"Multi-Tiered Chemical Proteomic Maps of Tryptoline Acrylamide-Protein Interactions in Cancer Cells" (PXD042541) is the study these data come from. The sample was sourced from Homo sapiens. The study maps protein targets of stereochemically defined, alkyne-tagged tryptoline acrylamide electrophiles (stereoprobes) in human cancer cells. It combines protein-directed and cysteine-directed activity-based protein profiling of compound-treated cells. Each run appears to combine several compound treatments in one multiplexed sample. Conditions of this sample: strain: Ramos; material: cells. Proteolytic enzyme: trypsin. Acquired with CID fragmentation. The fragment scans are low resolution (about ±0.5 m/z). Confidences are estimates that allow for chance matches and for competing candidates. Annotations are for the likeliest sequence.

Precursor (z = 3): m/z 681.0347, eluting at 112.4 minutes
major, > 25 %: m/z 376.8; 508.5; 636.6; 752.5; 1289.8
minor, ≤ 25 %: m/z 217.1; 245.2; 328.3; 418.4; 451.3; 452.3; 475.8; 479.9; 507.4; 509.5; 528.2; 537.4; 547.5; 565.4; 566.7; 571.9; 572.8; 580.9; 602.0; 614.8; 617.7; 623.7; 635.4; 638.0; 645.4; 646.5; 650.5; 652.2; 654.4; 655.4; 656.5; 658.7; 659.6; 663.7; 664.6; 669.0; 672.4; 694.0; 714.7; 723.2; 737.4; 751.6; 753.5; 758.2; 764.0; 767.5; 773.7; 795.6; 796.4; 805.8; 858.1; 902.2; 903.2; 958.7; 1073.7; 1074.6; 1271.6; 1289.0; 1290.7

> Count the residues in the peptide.
Residues: 12.

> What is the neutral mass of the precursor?
First m/z − 1.00728, then × 3: 2040.082 Da.

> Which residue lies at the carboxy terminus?
Lysine (K)

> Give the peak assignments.
451.3	y(1) +K(tmtpro)
508.5	y(2) +G
655.4	y(3) +F
752.5	y(4) +P
376.8	y(4)^2
418.4	b(1) +(tmtpro)-L
795.6	b(4) +TFE
958.7	b(5) +Y
1073.7	b(6) +D
537.4	b(6)^2
580.9	b(7)^2 +S
1289.8	b(8) +E
645.4	b(8)^2
694.0	b(9)^2 +P
571.9	b(7)-18^2
636.6	b(8)-18^2
452.3	y(1) M+1
509.5	y(2) M+1
753.5	y(4) M+1
796.4	b(4) M+1
1074.6	b(6) M+1
1290.7	b(8) M+1

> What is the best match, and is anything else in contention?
{"(tmtpro)-LTFEYDSEPFGK(tmtpro)": "very high"}

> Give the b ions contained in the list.
b1, b4, b5, b6, b7, b8 and b9.

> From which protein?
Cryptochrome-2 (CRY2, Q49AN0), residues 115 to 126.

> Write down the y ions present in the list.
y1, y2, y3 and y4.

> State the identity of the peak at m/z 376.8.
Ion y(4)^2 is the peak at m/z 376.8: the last 4 residues (PFGK), charge 2+.